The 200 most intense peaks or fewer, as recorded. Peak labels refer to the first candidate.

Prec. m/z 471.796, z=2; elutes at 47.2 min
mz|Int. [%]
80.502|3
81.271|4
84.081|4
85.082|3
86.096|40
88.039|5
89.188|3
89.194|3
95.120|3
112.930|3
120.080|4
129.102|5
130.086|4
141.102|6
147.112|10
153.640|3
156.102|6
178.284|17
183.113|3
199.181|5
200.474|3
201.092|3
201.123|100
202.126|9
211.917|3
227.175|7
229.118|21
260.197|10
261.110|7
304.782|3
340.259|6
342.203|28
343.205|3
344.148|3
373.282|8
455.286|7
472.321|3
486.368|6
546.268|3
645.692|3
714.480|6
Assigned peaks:
mz,ion
84.081,immonium K-NH3
86.096,immonium L/I
88.039,a1
129.102,y1-H2O
130.086,y1-NH3
147.112,y1
199.181,internal II-CO
201.123,a2
202.126,a2+i
227.175,internal II
229.118,b2
260.197,y2
340.259,internal IIL
342.203,internal IDI
343.205,internal IDI+i
344.148,b3
373.282,y3
455.286,internal IDII
486.368,y4
714.480,y6
Plausible peptides:
1) DIDIILLK [0.99]
Calculated mass: 941.5797 Da; Intensity explained: 76%; Measured neutral mass: 941.577 Da; Specificity: one end was not made by the enzyme

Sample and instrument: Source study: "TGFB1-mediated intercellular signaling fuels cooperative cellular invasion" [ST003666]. The sample derives from Homo sapiens. Experimental condition: material: conditioned medium; strain: leader subpopulation. Proteolytic enzyme: trypsin. Instrument: Thermo Orbitrap Fusion Lumos Tribrid; fragmentation: HCD.